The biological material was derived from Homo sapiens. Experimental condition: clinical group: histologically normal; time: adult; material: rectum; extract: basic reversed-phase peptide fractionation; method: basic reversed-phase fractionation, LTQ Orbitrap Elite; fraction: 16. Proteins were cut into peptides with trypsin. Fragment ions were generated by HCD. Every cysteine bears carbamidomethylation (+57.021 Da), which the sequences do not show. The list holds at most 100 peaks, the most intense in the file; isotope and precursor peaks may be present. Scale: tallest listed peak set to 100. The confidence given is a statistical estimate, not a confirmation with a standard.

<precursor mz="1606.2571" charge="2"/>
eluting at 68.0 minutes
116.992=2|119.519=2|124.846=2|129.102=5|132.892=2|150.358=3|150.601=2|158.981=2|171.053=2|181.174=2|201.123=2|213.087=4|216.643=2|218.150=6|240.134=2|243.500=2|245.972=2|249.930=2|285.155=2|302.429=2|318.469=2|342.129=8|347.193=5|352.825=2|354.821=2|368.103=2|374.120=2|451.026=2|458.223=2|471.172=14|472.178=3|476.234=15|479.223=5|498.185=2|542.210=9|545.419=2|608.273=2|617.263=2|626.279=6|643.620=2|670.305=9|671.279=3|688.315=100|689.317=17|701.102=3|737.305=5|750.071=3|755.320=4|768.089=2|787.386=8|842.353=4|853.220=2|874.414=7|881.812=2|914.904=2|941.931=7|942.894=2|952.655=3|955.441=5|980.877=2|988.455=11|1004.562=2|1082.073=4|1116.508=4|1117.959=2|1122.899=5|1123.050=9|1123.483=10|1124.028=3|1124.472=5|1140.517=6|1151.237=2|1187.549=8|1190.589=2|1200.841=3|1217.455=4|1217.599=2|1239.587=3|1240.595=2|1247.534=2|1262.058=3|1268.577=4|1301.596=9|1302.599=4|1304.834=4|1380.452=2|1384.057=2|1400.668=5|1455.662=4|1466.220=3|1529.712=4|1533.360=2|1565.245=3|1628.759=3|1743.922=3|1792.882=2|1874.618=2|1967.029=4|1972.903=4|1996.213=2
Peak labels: 218.150 [y2 +AK], 347.193 [y3 +E], 476.234 [y4 +E], 688.315 [y6 +PD], 787.386 [y7 +V], 874.414 [y8 +S], 988.455 [y9 +N], 1116.508 [y10 +Q], 1187.549 [y11 +A], 1301.596 [y12 +N], 1400.668 [y13 +V], 1529.712 [y14 +E], 1628.759 [y15 +V], 1972.903 [y18 +TDQ], 240.134 [b2 +[Gln->pyro-Glu]-QK], 626.279 [b5 +QEE], 755.320 [b6 +E], 842.353 [b7 +S], 955.441 [b8 +L], 1140.517 [b10 +GQ], 1239.587 [b11 +V], 1455.662 [b13 +TD], 129.102 [y1-H2O], 201.123 [y2-NH3], 458.223 [y4-H2O], 670.305 [y6-H2O], 479.223 [b4-H2O], 608.273 [b5-H2O], 737.305 [b6-H2O], 1123.483 [b10-NH3], 213.087 [internal-PD], 285.155 [internal-GQV], 342.129 [internal-PDE], 374.120 [internal-DEE], 471.172 [internal-PDEE], 542.210 [internal-PDEEA], 472.178 [internal-PDEE isotope], 689.317 [y6 isotope], 1240.595 [b11 isotope], 1302.599 [y12 isotope]
Possible peptides:
1) [Gln->pyro-Glu]-QKQEEESLGQVTDQVEVNAQNSVPDEEAK	99%
Modifications: cyclisation to pyroglutamate on the N-terminus
Chemical formula: C132H211N37O56
Error: +6.1 ppm
Intensity explained: 67%
Source protein: Caldesmon (CALD1, Q05682)
Residues: 52-80
Taxon: Homo sapiens
Precursor neutral mass: 3210.500 Da